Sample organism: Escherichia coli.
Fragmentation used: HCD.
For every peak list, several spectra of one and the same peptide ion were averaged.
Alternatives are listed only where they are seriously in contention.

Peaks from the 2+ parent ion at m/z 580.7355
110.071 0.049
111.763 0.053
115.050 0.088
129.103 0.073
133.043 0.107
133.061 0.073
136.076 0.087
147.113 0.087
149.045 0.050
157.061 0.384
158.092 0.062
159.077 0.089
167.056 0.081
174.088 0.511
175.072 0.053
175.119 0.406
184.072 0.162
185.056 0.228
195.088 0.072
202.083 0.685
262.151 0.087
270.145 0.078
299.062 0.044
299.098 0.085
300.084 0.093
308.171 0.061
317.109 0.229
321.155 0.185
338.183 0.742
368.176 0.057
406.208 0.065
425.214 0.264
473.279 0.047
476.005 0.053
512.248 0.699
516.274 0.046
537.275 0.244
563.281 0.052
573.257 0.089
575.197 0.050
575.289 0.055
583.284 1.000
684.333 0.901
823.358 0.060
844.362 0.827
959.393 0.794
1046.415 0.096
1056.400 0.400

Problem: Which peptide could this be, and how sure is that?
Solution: NSDC[Carbamidomethyl]TASYSR - confident, 99%

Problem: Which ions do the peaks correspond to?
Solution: 133.04 = immonium C(cam), 136.08 = immonium Y, 158.09 = y1-NH3, 159.08 = int. AS, 174.09 = a2, 175.12 = y1, 184.07 = b2-H2O, 185.06 = b2-NH3, 202.08 = b2, 262.15 = y2, 299.10 = b3-H2O, 300.08 = b3-NH3, 317.11 = b3, 425.21 = y3, 512.25 = y4, 583.28 = y5, 684.33 = y6, 844.36 = y7, 959.39 = y8, 1046.42 = y9

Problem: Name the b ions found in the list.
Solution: b2 and b3.

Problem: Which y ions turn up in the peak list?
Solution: y1, y2, y3, y4, y5, y6, y7, y8 and y9.